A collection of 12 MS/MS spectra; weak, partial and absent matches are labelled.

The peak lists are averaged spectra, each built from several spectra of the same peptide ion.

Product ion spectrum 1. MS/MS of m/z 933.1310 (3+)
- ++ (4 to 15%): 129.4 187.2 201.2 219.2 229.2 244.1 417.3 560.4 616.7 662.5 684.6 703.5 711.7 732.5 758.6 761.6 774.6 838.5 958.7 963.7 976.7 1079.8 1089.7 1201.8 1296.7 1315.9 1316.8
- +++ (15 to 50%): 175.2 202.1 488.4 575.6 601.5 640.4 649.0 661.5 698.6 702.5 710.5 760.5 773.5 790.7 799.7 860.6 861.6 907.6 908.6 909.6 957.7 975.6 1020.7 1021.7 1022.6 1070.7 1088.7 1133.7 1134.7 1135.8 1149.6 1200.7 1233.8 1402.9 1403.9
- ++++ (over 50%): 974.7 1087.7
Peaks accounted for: 175.2 = y_1, 417.3 = y_3, 488.4 = y_4, 601.5 = y_5, 702.5 = y_6, 773.5 = y_7, 860.6 = y_8, 974.7 = y_9, 1087.7 = y_10, 1200.7 = y_11, 1315.9 = y_12, 1402.9 = y_13, 202.1 = b_2, 710.5 = b_6, 908.6 = b_8, 1021.7 = b_9, 1149.6 = b_10, 575.6 = b_10^2, 1296.7 = b_11, 649.0 = b_11^2, 698.6 = b_12^2, 799.7 = b_14^2, 684.6 = y_6-H2O, 1070.7 = y_10-NH3, 790.7 = b_14-H2O^2, 703.5 = y_6 13C, 711.7 = b_6 13C, 774.6 = y_7 13C, 861.6 = y_8 13C, 909.6 = b_8 13C, 975.6 = y_9 13C, 1022.6 = b_9 13C, 1088.7 = y_10 13C, 1201.8 = y_11 13C, 1316.8 = y_12 13C, 1403.9 = y_13 13C
Sequences that fit:
1. NSDQQHPTLQM[Oxidation]VSDLLNSATLALER	0.99
Mods: oxidation on M11; Explained intensity: 67%; Backbone bonds with an ion: 18 of 24

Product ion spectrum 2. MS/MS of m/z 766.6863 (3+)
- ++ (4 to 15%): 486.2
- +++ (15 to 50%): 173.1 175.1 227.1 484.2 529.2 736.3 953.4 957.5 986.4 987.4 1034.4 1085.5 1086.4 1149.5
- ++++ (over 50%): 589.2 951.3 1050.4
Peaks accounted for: 951.3 = y_8, 1050.4 = y_9, 529.2 = b_5, 957.5 = b_9, 1085.5 = b_10, 227.1 = b_2-NH3, 1086.4 = b_10 13C
Sequences that fit:
1. NEGDLISLDQYVESM[Oxidation]PESQK	0.90
Mods: oxidation on M15; Explained intensity: 53%; Backbone bonds with an ion: 5 of 19

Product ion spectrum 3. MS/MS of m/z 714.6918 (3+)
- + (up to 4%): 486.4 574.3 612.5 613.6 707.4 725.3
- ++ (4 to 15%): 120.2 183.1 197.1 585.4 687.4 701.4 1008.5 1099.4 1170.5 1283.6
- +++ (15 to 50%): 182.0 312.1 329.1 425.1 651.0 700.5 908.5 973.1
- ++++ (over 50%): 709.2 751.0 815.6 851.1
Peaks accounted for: 687.4 = y_5, 651.0 = y_11^2, 700.5 = y_12^2, 751.0 = y_13^2, 815.6 = y_14^2, 851.1 = y_15^2, 329.1 = b_3, 1099.4 = y_9-NH3, 1170.5 = y_10-NH3, 585.4 = y_10-H2O^2, 1283.6 = y_11-NH3, 182.0 = b_2-H2O, 312.1 = b_3-NH3, 425.1 = b_4-NH3, 725.3 = b_7-H2O, 1008.5 = b_10-H2O, 613.6 = b_12-H2O^2
Sequences that fit:
1. QAELAETVLAGC[Carbamidomethyl]PDRENLR	0.90
Mods: carbamidomethylation on C12; Explained intensity: 70%; Backbone bonds with an ion: 7 of 18

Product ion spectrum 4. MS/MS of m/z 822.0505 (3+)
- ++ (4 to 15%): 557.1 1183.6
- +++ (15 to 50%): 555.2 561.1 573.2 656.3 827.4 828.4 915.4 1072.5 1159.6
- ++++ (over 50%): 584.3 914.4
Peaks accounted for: 584.3 = y_6, 827.4 = y_9, 914.4 = y_10, 1072.5 = y_12, 573.2 = b_6, 555.2 = b_6-H2O, 1159.6 = y_13 or b_26^2, 828.4 = y_9 13C, 915.4 = y_10 13C
Sequences that fit:
1. QSQSAAMQNGTSGGSSASTAAPVSGPK	0.60
2. anything else	0.40

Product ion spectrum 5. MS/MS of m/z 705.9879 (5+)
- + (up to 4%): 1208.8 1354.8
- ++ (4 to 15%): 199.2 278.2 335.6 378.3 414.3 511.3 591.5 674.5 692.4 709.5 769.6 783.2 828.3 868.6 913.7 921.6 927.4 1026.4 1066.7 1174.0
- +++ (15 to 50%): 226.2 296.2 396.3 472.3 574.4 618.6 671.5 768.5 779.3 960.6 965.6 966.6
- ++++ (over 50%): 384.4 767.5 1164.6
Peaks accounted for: 472.3 = y_4, 335.6 = y_6^2, 767.5 = y_7, 384.4 = y_7^2, 868.6 = y_8, 965.6 = y_9, 1066.7 = y_10, 226.2 = b_3, 414.3 = b_5, 511.3 = b_6, 709.5 = b_8, 396.3 = b_5-H2O, 1208.8 = b_13-NH3, 768.5 = y_7 13C, 966.6 = y_9 13C
Sequences that fit:
1. PAGSTPPTPPKPPKPPTPPKPPTPPTPTPPTPEAR	0.90
Mods: none; Explained intensity: 55%; Backbone bonds with an ion: 10 of 34

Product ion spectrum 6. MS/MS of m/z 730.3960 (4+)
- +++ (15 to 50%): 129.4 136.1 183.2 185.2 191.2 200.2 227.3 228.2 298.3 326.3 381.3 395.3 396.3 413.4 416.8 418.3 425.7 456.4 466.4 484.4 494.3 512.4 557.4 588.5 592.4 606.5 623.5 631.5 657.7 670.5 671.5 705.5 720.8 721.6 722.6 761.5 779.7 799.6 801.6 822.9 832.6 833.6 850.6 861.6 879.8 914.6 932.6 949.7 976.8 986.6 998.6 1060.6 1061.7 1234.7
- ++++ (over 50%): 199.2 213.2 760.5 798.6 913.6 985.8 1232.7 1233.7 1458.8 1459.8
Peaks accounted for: 418.3 = y_4, 592.4 = y_6, 760.5 = y_8, 861.6 = y_9, 998.6 = y_10, 1458.8 = y_14, 985.8 = y_19^2, 657.7 = y_19^3, 623.5 = b_6, 850.6 = b_8, 949.7 = b_9, 720.8 = b_20^3, 606.5 = b_6-NH3, 705.5 = b_7-NH3, 832.6 = b_8-H2O, 833.6 = b_8-NH3, 932.6 = b_9-NH3, 779.7 = b_15^2 or y_15^2, 822.9 = y_16^2 or b_16^2, 879.8 = b_17^2 or y_17^2, 136.1 = immonium Y, 761.5 = y_8 13C, 1459.8 = y_14 13C
Sequences that fit:
1. QGKPVLVQVPDLSVPSLYHTPASSPSSK	0.90
Mods: none; Explained intensity: 37%; Backbone bonds with an ion: 9 of 27

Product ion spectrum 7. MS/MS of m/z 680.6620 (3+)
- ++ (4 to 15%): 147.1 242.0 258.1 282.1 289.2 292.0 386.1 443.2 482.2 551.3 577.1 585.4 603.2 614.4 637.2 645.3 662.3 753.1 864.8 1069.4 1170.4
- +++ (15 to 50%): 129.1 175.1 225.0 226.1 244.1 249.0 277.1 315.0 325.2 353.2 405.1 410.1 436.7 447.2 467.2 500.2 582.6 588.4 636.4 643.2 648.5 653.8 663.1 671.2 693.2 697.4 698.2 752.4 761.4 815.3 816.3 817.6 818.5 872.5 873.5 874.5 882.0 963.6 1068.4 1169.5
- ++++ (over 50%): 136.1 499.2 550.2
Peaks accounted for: 175.1 = y_1, 289.2 = y_2, 499.2 = y_4, 636.4 = y_5, 693.2 = y_6, 1068.4 = y_9, 1169.5 = y_10, 585.4 = y_10^2, 653.8 = y_11^2, 697.4 = y_12^2, 818.5 = y_14^2, 643.2 = y_16^3, 277.1 = b_2, 405.1 = b_3, 482.2 = y_4-NH3, 873.5 = y_15-H2O^2, 249.0 = a_2, 136.1 = immonium Y, 1069.4 = y_9 13C, 1170.4 = y_10 13C
Sequences that fit:
1. LYQLQ[Deamidated]SHTC[Carbamidomethyl]SQGHPLNR	0.90
2. LYQ[Deamidated]LQSHTC[Carbamidomethyl]SQGHPLNR	0.05
The fragments leave the site open.
Mods: deamidation on Q5 and carbamidomethylation on C9; Explained intensity: 41%; Backbone bonds with an ion: 12 of 16

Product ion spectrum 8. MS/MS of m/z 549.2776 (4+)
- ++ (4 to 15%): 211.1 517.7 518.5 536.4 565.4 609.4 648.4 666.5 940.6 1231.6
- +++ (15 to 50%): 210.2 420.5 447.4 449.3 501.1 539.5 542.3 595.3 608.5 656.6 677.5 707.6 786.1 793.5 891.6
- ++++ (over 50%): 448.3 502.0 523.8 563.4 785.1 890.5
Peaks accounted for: 448.3 = y_4, 563.4 = y_5, 890.5 = y_8, 1231.6 = y_11, 785.1 = y_14^2, 523.8 = y_14^3, 595.3 = y_16^3, 656.6 = y_18^3, 707.6 = y_13-H2O^2, 517.7 = y_14-H2O^3, 210.2 = b_2-H2O, 608.5 = b_6-H2O, 502.0 = b_10-H2O^2, 449.3 = y_4 13C, 891.6 = y_8 13C
Sequences that fit:
1. QVLATLHEAGFHVDIDASDR	0.90
Mods: none; Explained intensity: 73%; Backbone bonds with an ion: 7 of 19

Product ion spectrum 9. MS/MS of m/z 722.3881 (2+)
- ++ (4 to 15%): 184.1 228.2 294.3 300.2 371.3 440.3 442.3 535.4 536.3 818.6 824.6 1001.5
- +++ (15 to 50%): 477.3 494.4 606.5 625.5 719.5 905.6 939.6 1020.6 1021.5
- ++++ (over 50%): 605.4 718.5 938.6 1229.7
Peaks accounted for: 477.3 = y_4, 605.4 = y_6, 718.5 = y_7, 1229.7 = y_12, 1001.5 = y_10-H2O, 294.3 = b_3-H2O, 606.5 = y_6 13C, 719.5 = y_7 13C
Sequences that fit:
1. LTPLDSVLAGTDNK	0.90
Mods: none; Explained intensity: 52%; Backbone bonds with an ion: 4 of 13

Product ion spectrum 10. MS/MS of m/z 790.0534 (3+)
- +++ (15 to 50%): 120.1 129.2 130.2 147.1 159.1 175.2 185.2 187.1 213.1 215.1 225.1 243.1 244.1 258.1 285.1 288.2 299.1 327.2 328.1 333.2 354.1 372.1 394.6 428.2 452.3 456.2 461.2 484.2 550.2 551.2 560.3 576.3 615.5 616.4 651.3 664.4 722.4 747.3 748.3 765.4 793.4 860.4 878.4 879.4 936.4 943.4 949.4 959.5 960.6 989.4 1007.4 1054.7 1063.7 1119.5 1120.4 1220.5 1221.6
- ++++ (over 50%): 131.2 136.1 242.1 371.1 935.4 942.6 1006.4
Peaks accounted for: 147.1 = y_1, 333.2 = y_2, 461.2 = y_4, 576.3 = y_5, 394.6 = y_7^2, 935.4 = y_8, 1006.4 = y_9, 1119.5 = y_10, 560.3 = y_10^2, 1220.5 = y_11, 793.4 = y_14^2, 1063.7 = y_19^2, 242.1 = b_2, 371.1 = b_3, 484.2 = b_4, 989.4 = y_9-NH3, 225.1 = b_2-NH3, 354.1 = b_3-NH3, 765.4 = b_7-H2O, 616.4 = b_11-H2O^2, 120.1 = immonium F, 159.1 = immonium W, 372.1 = b_3 13C, 936.4 = y_8 13C, 1007.4 = y_9 13C, 1120.4 = y_10 13C, 1221.6 = y_11 13C
Sequences that fit:
1. LQELPDSHN[Deamidated]ITIAFPDDGAWK	0.99
Mods: deamidation on N9; Explained intensity: 50%; Backbone bonds with an ion: 13 of 20

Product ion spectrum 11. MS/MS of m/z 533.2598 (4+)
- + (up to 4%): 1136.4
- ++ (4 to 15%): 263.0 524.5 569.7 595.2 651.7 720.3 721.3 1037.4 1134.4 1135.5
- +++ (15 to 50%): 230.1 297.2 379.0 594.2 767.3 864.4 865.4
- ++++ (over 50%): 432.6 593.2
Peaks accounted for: 593.2 = y_5, 297.2 = y_5^2, 865.4 = y_8, 1037.4 = y_10, 1134.4 = y_11, 379.0 = y_11^3, 569.7 = y_16^3, 594.2 = y_5 13C, 1135.5 = y_11 13C
Sequences that fit:
1. LYM[Oxidation]DSLKEPGDSGKPYSAR	0.90
Mods: oxidation on M3; Explained intensity: 57%; Backbone bonds with an ion: 5 of 18

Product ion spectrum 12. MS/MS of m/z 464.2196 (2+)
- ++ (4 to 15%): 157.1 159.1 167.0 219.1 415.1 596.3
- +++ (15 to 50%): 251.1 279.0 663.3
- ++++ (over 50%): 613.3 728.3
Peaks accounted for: 613.3 = y_5, 728.3 = y_6, 157.1 = y_1-H2O, 596.3 = y_5-NH3
Sequences that fit:
1. QADYFAGR	0.90
Mods: none; Explained intensity: 63%; Backbone bonds with an ion: 2 of 7

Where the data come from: Material from Zea mays was analysed. Peptide fragmentation: HCD. Fragment tolerance: 0.5 m/z.